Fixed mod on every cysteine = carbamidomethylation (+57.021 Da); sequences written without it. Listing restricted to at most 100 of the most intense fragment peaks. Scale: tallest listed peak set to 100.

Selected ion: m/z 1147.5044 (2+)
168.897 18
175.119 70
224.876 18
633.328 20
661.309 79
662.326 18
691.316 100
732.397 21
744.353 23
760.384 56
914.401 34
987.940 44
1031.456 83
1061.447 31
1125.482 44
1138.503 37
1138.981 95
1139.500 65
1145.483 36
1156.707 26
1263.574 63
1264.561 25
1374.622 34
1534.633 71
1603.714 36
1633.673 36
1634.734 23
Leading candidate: no peptide assigned

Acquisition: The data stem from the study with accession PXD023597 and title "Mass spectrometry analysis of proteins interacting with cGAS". The origin of the sample is Homo sapiens. Sample details: strain: HEK293A; material: cell lysate immunoprecipitate; extract: S-protein agarose pull-down, SDS-PAGE gel slices, trypsin digest. Proteins were proteolysed with trypsin. Recorded with HCD fragmentation (instrument: LTQ Orbitrap Elite).